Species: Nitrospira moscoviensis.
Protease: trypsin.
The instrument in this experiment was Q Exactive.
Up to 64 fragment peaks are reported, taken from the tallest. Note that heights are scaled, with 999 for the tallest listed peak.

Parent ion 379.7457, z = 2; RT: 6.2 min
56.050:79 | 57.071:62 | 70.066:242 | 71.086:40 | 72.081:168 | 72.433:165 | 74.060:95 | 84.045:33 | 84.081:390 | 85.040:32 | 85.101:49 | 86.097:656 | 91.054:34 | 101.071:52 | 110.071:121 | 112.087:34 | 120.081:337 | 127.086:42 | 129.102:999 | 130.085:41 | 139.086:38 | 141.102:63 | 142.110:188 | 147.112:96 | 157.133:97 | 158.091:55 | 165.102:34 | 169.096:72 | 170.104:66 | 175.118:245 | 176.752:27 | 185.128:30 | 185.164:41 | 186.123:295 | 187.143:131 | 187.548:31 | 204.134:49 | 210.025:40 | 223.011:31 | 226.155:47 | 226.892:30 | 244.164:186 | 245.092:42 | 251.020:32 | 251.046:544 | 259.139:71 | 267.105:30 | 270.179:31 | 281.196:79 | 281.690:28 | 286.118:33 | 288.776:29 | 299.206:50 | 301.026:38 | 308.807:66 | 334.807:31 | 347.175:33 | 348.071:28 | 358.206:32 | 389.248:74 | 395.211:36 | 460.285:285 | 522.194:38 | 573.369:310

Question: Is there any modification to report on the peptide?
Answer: No, nothing to report.

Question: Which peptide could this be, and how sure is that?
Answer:
1. GKLAITR	fairly confident

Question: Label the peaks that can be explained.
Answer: [(86.097, "Imm-L/I"), (84.081, "Imm-K-NH3"), (573.369, "y5"), (186.123, "b2"), (460.285, "y4"), (175.118, "y1"), (74.060, "Imm-T"), (281.196, "b3-H2O"), (389.248, "y3"), (169.096, "b2-NH3"), (259.139, "y2-NH3"), (158.091, "y1-NH3"), (299.206, "b3"), (112.087, "Imm-R-NH3")]

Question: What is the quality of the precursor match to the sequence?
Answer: theoretical_mz=379.7478; error=-5.5 ppm.

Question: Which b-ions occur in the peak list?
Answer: b2 and b3.

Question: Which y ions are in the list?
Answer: y1, y3, y4 and y5.